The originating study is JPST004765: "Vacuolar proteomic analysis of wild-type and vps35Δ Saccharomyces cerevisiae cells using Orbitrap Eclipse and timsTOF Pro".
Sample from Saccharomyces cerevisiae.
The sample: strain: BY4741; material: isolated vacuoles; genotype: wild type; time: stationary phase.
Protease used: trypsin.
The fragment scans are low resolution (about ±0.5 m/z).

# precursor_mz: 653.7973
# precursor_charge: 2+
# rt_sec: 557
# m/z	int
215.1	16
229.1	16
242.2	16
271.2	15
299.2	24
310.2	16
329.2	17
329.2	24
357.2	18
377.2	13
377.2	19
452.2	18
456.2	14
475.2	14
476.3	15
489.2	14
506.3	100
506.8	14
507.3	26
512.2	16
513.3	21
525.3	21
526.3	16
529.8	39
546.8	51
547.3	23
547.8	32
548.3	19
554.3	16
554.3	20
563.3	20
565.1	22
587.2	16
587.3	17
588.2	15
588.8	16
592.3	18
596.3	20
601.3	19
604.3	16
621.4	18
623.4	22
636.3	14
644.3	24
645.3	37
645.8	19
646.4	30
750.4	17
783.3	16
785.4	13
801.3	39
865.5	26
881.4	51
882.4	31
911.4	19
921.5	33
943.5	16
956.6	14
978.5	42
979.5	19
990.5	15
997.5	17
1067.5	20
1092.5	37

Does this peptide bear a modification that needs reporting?
The answer is no.

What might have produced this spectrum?
DVNGGNEDPVYK - very high

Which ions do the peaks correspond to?
- 215.1: b2
- 310.2: y2
- 329.2: b3
- 506.3: y4
- 546.8: y10++
- 596.3: y11++
- 604.3: y5-NH3
- 621.4: y5
- 750.4: y6
- 783.3: b8-H2O
- 801.3: b8
- 921.5: y8
- 978.5: y9
- 997.5: b10
- 1092.5: y10

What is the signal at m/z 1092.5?
That peak, m/z 1092.5, is y10: the last 10 residues (NGGNEDPVYK), charge 1+.

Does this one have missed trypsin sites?
None.